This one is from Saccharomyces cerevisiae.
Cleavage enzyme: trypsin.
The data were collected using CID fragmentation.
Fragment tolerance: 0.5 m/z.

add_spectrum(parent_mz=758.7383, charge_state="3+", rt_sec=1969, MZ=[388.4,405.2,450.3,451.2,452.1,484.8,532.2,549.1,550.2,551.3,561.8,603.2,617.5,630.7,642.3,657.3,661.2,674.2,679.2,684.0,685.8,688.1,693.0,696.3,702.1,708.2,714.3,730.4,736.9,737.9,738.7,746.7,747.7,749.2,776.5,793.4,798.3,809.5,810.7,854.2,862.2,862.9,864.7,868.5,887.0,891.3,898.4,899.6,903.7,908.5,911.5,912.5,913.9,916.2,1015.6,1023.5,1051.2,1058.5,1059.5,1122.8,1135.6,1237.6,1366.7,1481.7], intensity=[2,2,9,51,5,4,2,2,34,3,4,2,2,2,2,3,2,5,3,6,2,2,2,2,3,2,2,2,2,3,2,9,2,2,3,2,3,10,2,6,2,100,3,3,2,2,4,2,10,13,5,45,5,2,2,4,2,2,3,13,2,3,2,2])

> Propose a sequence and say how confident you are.
[iTRAQ8plex]-YDLIVDVDEDNEVK[iTRAQ8plex]
Match confidence: 99%

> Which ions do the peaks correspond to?
y1 451.2, y1 M+1 452.1, y2 550.2, y2 M+1 551.3, b7^2+ 561.8, b3 696.3, y4 793.4, b11^2+ 798.3, b4 809.5, b12^2+ 862.9, b13-18^2+ or y13^2+ 903.7, y5 or b5 908.5, b13^2+ 912.5, b6 1023.5, b8 1237.6, b10 1481.7